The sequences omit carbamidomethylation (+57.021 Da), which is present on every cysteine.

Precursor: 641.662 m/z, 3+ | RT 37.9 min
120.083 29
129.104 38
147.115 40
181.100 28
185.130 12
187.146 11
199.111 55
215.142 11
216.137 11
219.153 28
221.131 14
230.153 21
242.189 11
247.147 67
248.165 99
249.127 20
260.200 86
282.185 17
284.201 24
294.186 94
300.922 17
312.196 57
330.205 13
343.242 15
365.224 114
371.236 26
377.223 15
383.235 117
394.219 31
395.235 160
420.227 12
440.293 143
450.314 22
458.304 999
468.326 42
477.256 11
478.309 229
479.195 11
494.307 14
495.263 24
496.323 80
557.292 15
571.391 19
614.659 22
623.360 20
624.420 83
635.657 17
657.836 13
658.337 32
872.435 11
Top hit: QETHLPVM[+15.9949]VDVTHSTGR (confidence 0.90)
Modifications: oxidation on M8 | Formula: C80H131N25O28S | Monoisotopic mass: 1921.9316 Da | Share of listed intensity explained: 3% | Backbone bonds with an ion: 4 of 16 | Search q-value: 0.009 | Observed mass: 1921.964 Da
Assigned peaks:
ion	m/z
y4	420.227
y6 +TH	658.337
y8 +DV	872.435
y12^2+	657.836
b4-NH3	479.195
parent-H2O^3+	635.657

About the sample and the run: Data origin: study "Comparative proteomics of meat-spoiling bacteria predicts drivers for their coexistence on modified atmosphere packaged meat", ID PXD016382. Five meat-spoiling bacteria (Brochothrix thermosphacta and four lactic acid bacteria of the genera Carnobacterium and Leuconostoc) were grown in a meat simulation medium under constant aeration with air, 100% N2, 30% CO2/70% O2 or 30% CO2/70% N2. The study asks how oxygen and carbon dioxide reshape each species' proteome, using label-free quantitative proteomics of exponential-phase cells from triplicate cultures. The enzyme used for digestion was trypsin. The measurements used Q Exactive HF-X as the mass spectrometer and HCD for fragmentation.